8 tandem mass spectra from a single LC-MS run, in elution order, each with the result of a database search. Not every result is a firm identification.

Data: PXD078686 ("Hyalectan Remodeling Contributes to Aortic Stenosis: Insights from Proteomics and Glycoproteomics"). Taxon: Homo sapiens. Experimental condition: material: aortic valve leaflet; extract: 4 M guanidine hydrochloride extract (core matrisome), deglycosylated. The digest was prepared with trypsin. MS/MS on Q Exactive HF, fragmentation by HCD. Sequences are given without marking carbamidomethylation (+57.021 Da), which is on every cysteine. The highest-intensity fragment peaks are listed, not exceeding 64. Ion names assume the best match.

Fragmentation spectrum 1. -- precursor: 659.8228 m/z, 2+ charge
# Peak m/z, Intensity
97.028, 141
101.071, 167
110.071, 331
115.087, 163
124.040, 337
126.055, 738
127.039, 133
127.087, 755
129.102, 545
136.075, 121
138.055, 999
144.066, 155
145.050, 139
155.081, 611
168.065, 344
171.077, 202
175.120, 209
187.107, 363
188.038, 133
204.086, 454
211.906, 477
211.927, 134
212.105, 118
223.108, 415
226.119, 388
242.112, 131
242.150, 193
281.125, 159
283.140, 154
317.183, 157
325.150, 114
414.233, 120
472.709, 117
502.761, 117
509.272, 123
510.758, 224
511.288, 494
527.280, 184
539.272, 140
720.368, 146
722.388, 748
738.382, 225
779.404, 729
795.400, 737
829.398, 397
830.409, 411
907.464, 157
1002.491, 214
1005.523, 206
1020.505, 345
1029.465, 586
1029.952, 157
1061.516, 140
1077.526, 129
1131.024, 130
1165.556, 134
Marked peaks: 317.183 = y3 +GP[+15.9949]K, 414.233 = y4 +P, 511.288 = y5 +P, 722.388 = y8 +PGG, 779.404 = y9 +G, 907.464 = y10 +Q, 1020.505 = y11 +P[+15.9949], 510.758 = y11^2, 1077.526 = y12 +G, 539.272 = y12^2, 155.081 = b2 +GP, 242.112 = b3 +S, 129.102 = y1-H2O, 242.150 = y2-H2O, 281.125 = b4-H2O, 127.087 = a2, 283.140 = int QGP, 101.071 = imm. Q
Likeliest peptide: GPSGP[+15.9949]QGPGGPPGP[+15.9949]K
ID confidence: 0.20
Not ruled out: GPSGPQGP[+15.9949]GGPPGP[+15.9949]K [0.20]; GPSGP[+15.9949]QGPGGPP[+15.9949]GPK [0.15]; GPSGPQGP[+15.9949]GGPP[+15.9949]GPK [0.15]; none of these [0.30]
Positional isomers that this scan does not fully resolve.

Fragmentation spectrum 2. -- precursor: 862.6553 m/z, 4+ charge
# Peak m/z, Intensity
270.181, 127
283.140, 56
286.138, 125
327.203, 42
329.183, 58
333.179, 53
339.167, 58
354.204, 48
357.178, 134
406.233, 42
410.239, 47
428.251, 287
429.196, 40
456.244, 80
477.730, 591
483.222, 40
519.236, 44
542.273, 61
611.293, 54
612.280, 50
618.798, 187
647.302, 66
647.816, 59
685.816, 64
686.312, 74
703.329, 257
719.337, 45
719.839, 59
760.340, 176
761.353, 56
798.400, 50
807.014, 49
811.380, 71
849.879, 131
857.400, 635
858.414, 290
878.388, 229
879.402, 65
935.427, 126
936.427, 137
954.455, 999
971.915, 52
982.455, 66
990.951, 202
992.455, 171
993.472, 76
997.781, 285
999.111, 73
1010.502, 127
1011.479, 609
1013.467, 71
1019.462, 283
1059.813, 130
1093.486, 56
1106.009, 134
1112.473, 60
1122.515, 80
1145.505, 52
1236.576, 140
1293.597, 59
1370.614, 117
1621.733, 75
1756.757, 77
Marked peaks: none made
Likeliest peptide: no confident match

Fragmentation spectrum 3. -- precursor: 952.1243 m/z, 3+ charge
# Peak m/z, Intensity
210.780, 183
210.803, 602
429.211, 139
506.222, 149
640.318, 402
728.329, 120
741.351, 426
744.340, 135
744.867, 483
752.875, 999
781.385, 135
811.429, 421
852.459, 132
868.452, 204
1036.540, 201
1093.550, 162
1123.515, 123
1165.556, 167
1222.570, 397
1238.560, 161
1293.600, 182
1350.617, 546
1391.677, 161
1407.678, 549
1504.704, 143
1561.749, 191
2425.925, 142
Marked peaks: 811.429 = y8, 868.452 = y9 +G, 1036.540 = y11 +PA, 1093.550 = y12 +G, 1407.678 = y16, 752.875 = y17^2 +P, 1561.749 = y18 +G, 781.385 = y18^2, 1123.515 = b13, 1222.570 = b14 +V, 1293.600 = b15 +A, 1350.617 = b16 +G
Likeliest peptide: GAP[+15.9949]GEKGEGGPP[+15.9949]GVAGPP[+15.9949]GGSGPAGP[+15.9949]P[+15.9949]GPQGVK
ID confidence: 0.15
Not ruled out: GAP[+15.9949]GEKGEGGPP[+15.9949]GVAGPP[+15.9949]GGSGPAGPP[+15.9949]GP[+15.9949]QGVK [0.15]; none of these [0.70]
Positional isomers that this scan does not fully resolve.

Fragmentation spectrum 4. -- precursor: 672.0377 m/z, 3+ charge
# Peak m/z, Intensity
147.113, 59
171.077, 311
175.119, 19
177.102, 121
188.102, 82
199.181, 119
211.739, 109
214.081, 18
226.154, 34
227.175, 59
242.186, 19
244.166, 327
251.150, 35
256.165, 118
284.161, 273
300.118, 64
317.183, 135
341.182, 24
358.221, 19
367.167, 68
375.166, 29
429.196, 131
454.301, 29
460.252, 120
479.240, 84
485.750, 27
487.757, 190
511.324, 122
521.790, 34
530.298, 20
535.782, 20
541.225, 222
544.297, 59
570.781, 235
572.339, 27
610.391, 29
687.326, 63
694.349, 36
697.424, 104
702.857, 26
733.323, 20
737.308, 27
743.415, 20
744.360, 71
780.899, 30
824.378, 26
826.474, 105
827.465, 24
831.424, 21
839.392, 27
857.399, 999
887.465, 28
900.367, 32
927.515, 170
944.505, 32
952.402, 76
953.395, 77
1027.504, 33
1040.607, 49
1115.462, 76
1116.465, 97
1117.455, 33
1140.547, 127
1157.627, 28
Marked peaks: 147.113 = y1 +K, 244.166 = y2 +P, 454.301 = y4 +PL, 511.324 = y5 +G, 256.165 = y5^2, 610.391 = y6 +V, 697.424 = y7 +S, 826.474 = y8 +E, 927.515 = y9 +T, 1040.607 = y10 +L, 242.186 = b2 +KL, 226.154 = y2-H2O
Likeliest peptide: KLHIN[+0.9840]HNNLTESVGPLPK via the M+2 peak
ID confidence: 0.35
Not ruled out: KLHINHN[+0.9840]NLTESVGPLPK via the M+2 peak [0.35]; KLHINHNN[+0.9840]LTESVGPLPK via the M+2 peak [0.20]

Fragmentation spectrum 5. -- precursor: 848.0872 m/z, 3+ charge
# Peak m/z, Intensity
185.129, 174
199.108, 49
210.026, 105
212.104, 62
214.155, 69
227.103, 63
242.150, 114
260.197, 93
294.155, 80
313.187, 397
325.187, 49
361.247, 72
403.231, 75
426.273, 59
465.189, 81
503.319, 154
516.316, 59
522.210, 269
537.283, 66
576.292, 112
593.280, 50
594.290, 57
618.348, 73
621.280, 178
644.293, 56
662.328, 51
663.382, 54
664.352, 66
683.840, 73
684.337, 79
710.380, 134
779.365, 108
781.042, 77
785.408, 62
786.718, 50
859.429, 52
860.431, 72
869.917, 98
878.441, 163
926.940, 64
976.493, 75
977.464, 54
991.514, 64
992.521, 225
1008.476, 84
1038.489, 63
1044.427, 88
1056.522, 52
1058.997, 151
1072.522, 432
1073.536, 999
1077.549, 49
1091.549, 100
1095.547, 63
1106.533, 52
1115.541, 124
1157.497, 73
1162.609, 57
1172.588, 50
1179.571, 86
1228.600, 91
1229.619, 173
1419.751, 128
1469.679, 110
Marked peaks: 260.197 = y2 +LK, 361.247 = y3 +T, 503.319 = y5 +AA, 618.348 = y6 +D, 537.283 = y10^2, 869.917 = y16^2, 926.940 = y17^2 +N, 1008.476 = y18^2 +Y, 1058.997 = y19^2 +T, 1115.541 = y20^2 +L, 1179.571 = y21^2 +Q, 786.718 = y21^3, 185.129 = b2 +AI, 313.187 = b3 +Q, 426.273 = b4 +L, 1038.489 = b9, 1469.679 = b13, 1106.533 = y20-H2O^2
Likeliest peptide: AIQLTYNPDESSKPNMIDAATLK plus a sodium ion in place of a proton (+21.982 Da), site not determined
ID confidence: 0.90

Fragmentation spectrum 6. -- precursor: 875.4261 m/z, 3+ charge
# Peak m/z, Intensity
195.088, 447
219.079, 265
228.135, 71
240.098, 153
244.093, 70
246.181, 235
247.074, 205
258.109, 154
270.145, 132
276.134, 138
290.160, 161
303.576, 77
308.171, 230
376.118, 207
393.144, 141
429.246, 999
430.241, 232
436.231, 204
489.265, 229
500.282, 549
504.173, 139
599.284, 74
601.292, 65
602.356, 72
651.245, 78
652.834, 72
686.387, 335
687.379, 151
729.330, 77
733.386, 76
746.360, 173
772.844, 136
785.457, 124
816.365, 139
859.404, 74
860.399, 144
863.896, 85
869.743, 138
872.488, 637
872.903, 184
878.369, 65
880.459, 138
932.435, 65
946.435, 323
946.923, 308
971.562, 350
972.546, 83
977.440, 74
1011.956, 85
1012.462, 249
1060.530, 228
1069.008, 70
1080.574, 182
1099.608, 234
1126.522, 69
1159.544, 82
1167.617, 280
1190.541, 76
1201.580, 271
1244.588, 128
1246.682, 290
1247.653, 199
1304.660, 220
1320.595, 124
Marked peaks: 246.181 = y2 +VK, 489.265 = y4 +NE, 602.356 = y5 +L, 733.386 = y6 +M, 880.459 = y7 +F, 1080.574 = y9 +SL, 1167.617 = y10 +S, 1304.660 = y11 +H, 652.834 = y11^2, 195.088 = b2 +HG, 308.171 = b3 +I, 436.231 = b4 +Q, 599.284 = b5 +Y, 746.360 = b6 +F, 860.399 = b7 +N, 290.160 = b3-H2O, 729.330 = b6-NH3
Likeliest peptide: HGIQYFNNNTQHSSLFMLNEVK via the M+3 peak
ID confidence: 0.85
Not ruled out: HGIQYFNNN[+0.9840]TQHSSLFMLNEVK via the M+2 peak [0.05]
Either deamidation, or the instrument picked a heavier isotope.
Modifications: none
Formula: C116H173N33O35S
Bonds covered: 14 of 21
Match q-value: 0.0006

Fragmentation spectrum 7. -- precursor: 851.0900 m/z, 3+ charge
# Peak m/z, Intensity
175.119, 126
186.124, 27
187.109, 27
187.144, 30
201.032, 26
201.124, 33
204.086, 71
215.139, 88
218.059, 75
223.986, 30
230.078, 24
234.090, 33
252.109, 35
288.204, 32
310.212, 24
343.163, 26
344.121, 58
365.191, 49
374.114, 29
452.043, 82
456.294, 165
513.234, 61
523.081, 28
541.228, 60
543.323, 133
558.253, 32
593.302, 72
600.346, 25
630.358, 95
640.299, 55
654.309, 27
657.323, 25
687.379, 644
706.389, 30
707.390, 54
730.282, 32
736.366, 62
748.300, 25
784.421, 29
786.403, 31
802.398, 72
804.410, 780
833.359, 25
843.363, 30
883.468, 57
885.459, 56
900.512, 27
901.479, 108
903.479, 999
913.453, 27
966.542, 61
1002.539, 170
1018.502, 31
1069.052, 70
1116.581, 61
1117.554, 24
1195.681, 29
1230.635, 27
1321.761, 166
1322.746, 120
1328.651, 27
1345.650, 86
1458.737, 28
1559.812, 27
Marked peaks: 175.119 = y1 +R, 288.204 = y2 +I, 456.294 = y4 +PA, 543.323 = y5 +S, 630.358 = y6 +S, 687.379 = y7 +G, 901.479 = y9 +VN[+0.9840], 218.059 = b2 +GC, 883.468 = y9-H2O, 374.114 = b4-H2O, 748.300 = b8-H2O, 343.163 = int LDN, 344.121 = int DNN
Likeliest peptide: GCSSSTSVLLTLDNNVVN[+0.9840]GSSPAIR via the M+2 peak
ID confidence: 0.90
Modifications: deamidation on N18
Formula: C104H177N31O41S
Bonds covered: 8 of 24

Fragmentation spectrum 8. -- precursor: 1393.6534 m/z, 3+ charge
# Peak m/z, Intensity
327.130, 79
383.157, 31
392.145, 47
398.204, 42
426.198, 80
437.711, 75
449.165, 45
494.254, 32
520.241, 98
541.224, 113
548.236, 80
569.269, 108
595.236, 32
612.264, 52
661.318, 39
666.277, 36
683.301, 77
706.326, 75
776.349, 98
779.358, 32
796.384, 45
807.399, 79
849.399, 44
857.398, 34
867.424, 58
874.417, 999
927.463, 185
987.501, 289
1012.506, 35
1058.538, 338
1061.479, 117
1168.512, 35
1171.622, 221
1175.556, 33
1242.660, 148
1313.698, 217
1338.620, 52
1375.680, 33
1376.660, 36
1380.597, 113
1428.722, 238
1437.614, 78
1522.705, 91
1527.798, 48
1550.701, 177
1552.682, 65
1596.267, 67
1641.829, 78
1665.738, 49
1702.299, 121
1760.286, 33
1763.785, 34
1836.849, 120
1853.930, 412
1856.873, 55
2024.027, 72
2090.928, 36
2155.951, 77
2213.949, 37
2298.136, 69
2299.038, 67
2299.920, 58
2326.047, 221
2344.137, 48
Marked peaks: 569.269 = y5, 706.326 = y6 +H, 874.417 = y8 +PA, 437.711 = y8^2, 987.501 = y9 +L, 494.254 = y9^2, 1058.538 = y10 +A, 1171.622 = y11 +L, 1242.660 = y12 +A, 1313.698 = y13 +A, 1428.722 = y14 +D, 1527.798 = y15 +V, 1641.829 = y16 +N, 1853.930 = y18 +PD, 927.463 = y18^2, 2024.027 = y20 +GI, 1012.506 = y20^2, 392.145 = b3 +FED, 449.165 = b4 +G, 548.236 = b5 +V, 661.318 = b6 +L, 776.349 = b7 +D, 857.398 = y8-NH3, 520.241 = a5, 327.130 = int PDN, 426.198 = int PDNV, 541.224 = int PDNVD, 612.264 = int PDNVDA
Likeliest peptide: FEDGVLDPDYPRN[+0.9840]ISDGFDGIPDNVDAALALPAHSYSGR via the M+2 peak
ID confidence: 0.65
Not ruled out: FEDGVLDPDYPRNISDGFDGIPDNVDAALALPAHSYSGR via the M+3 peak [0.25]
Either deamidation, or the instrument picked a heavier isotope.